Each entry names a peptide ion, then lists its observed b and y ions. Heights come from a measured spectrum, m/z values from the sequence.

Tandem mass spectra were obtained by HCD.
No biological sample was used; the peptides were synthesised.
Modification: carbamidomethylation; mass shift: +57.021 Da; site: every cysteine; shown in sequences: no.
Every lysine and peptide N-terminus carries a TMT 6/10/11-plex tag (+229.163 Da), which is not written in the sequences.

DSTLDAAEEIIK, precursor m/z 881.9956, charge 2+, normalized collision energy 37
	(345.197 44.0) = b1
	(376.276 88.0) = y1
	(432.229 21.0) = b2
	(489.360 48.0) = y2
	(533.277 33.0) = b3
	(602.444 25.0) = y3
	(646.361 20.0) = b4
	(731.486 18.0) = y4
	(761.388 100.0) = b5
	(832.425 32.0) = b6
	(860.529 15.0) = y5
	(903.462 25.0) = b7
	(931.566 14.0) = y6
	(1002.603 30.0) = y7
	(1032.505 24.0) = b8
	(1117.630 12.0) = y8
	(1161.547 40.0) = b9
	(1230.714 5.0) = y9
	(1274.631 18.0) = b10
	(1331.762 3.0) = y10
	(1387.715 7.0) = b11
	(1418.794 5.0) = y11

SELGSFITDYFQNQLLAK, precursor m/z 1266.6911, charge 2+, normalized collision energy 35
	(317.202 14.0) = b1
	(376.276 76.0) = y1
	(446.245 59.0) = b2
	(447.313 73.0) = y2
	(559.329 37.0) = b3
	(560.397 55.0) = y3
	(616.350 29.0) = b4
	(673.481 36.0) = y4
	(703.382 41.0) = b5
	(801.540 17.0) = y5
	(850.451 65.0) = b6
	(915.582 29.0) = y6
	(963.535 57.0) = b7
	(1043.641 22.0) = y7
	(1064.583 22.0) = b8
	(1179.609 100.0) = b9
	(1190.709 24.0) = y8
	(1342.673 36.0) = b10
	(1353.773 45.0) = y9
	(1468.800 17.0) = y10
	(1489.741 23.0) = b11
	(1569.847 31.0) = y11
	(1617.800 15.0) = b12
	(1682.932 11.0) = y12
	(1731.843 9.0) = b13
	(1830.000 5.0) = y13
	(1859.901 12.0) = b14
	(1917.032 5.0) = y14
	(1972.985 8.0) = b15
	(1974.053 12.0) = y15

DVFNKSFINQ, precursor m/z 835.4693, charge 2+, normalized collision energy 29
	(147.076 9.0) = y1
	(261.119 21.0) = y2
	(345.197 47.0) = b1
	(374.203 3.0) = y3
	(444.266 23.0) = b2
	(521.272 2.0) = y4
	(531.821 24.0) = b5(2+)
	(575.337 34.0) = b6(2+)
	(591.334 12.0) = b3
	(648.871 95.0) = b7(2+)
	(705.413 95.0) = b8(2+)
	(762.435 100.0) = b9(2+)
	(965.562 5.0) = y6
	(1062.635 4.0) = b5
	(1079.605 5.0) = y7
	(1149.667 3.0) = b6
	(1226.673 8.0) = y8
	(1296.735 5.0) = b7
	(1325.741 7.0) = y9
	(1409.819 4.0) = b8

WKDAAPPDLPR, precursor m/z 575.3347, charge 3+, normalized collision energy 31
	(175.119 9.0) = y1
	(272.172 4.0) = y2
	(347.698 7.0) = y6(2+)
	(385.256 64.0) = y3
	(387.257 4.0) = b2(2+)
	(416.250 2.0) = b1
	(444.771 51.0) = b3(2+)
	(480.289 12.0) = b4(2+)
	(515.808 32.0) = b5(2+)
	(564.334 7.0) = b6(2+)
	(597.336 4.0) = y5
	(654.877 5.0) = y10(2+)
	(670.374 100.0) = b8(2+)
	(694.388 14.0) = y6
	(726.916 12.0) = b9(2+)
	(765.425 4.0) = y7
	(775.443 4.0) = b10(2+)
	(836.462 21.0) = y8
	(888.534 1.0) = b3
	(951.489 3.0) = y9
	(959.571 2.0) = b4
	(1030.609 10.0) = b5